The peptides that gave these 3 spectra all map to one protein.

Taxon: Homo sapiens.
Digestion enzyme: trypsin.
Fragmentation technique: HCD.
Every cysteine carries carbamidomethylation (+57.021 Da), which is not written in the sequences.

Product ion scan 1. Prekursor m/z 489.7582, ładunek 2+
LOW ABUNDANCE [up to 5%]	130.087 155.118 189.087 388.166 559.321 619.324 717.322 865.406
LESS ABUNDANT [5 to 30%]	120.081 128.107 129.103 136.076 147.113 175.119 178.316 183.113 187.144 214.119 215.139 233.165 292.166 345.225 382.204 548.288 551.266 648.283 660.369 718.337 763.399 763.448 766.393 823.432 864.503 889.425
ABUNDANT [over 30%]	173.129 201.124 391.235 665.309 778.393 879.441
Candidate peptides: {"VTINCPFK": "99%"}
Interpreted peaks: y6 at 778.39, y7 at 879.44, y5 at 665.31, a2 at 173.13, y3 at 391.24, b2 at 201.12, y1-H2O at 129.10, internal TI-CO at 187.14, y4 at 551.27, internal TI at 215.14, immonium F at 120.08, y1 at 147.11, b2-H2O at 183.11, y5-NH3 at 648.28, internal INC at 388.17, y1-NH3 at 130.09

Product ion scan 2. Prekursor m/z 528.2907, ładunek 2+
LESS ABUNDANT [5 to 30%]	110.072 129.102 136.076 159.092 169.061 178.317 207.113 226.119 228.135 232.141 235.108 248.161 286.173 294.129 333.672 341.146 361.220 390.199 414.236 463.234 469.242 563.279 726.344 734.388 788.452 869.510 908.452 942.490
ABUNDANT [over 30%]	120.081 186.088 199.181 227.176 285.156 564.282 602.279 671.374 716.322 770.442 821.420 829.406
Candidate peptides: {"ILLNPQDKD": "98%"}
Interpreted peaks: y5 at 602.28, y7 at 829.41, a2 at 199.18, b2 at 227.18, y6 at 716.32, y8 at 942.49, internal PQDK at 469.24, internal PQD at 341.15, y8-NH3^2 at 463.23

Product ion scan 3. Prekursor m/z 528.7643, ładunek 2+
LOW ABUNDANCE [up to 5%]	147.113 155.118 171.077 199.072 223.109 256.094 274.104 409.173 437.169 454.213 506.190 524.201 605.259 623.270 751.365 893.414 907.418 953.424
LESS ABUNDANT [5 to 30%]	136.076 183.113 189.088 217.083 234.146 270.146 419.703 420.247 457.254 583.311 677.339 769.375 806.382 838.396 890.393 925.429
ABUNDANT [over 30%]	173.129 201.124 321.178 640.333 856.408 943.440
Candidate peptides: {"ISSEGYVSSK": "99%"}
Interpreted peaks: y9 at 943.44, y8 at 856.41, y6 at 640.33, a2 at 173.13, b2 at 201.12, y3 at 321.18, y7 at 769.38, y4 at 420.25, y8-H2O^2 at 419.70, y9-H2O at 925.43, y5 at 583.31, immonium Y at 136.08, b3-H2O at 270.15, internal SE at 217.08, b2-H2O at 183.11, y2 at 234.15, y8-H2O at 838.40, internal SE-CO at 189.09, internal SEG-H2O at 256.09, internal SEGY at 437.17, y7-H2O at 751.37, y1 at 147.11, internal SEG at 274.10, internal SE-H2O at 199.07

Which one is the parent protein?
Polymeric immunoglobulin receptor (PIGR, P01833).

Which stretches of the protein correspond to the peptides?
ISSEGYVSSK (68-77), VTINCPFK (148-155), ILLNPQDKD (297-305).

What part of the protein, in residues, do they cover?
4% coverage, from 27 of 764 residues.